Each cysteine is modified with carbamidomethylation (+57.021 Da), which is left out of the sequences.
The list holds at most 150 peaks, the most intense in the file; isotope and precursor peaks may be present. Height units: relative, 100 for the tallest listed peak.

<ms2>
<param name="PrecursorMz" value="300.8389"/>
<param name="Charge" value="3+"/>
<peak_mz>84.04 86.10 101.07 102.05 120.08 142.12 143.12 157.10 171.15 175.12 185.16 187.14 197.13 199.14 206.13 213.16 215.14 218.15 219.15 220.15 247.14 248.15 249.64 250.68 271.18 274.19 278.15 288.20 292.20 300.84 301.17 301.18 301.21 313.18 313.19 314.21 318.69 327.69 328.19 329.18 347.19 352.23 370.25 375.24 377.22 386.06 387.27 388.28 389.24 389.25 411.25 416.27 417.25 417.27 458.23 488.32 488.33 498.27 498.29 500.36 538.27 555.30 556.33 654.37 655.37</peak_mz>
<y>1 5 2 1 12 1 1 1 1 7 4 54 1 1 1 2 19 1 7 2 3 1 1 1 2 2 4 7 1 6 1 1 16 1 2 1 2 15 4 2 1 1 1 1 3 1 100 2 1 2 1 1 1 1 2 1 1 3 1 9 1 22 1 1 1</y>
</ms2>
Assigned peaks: y1 +R 175.12 | y2 +V 274.19 | y3 +H 411.25 | y3(2+) 206.13 | y4 +S 498.27 | y4(2+) 249.64 | y5 +G 555.30 | y5(2+) 278.15 | y6 +V 654.37 | y6(2+) 327.69 | y7(2+) +V 377.22 | b2 +FV 247.14 | y5-NH3 538.27 | y6-H2O(2+) 318.69 | a2 219.15 | precursor(3+) 300.84 | immonium F 120.08 | a2+i 220.15 | b2+i 248.15 | y6(2+)+i 328.19
Proposed sequence: FVVGSHVR (prob. 99%)
Mods: none; Formula: C41H65N13O10; Error: -3.2 ppm; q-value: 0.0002; From protein: DNA replication licensing factor MCM2 (MCM2, P49736); Protein positions: 678-685; Protein's organism: Homo sapiens; Measured neutral mass: 899.495 Da

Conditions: Sample species: Homo sapiens. Sample details: material: induced pluripotent stem cells; strain: 32R1-P32. The enzyme used for digestion was trypsin. Tandem mass spectra were obtained on TripleTOF 5600.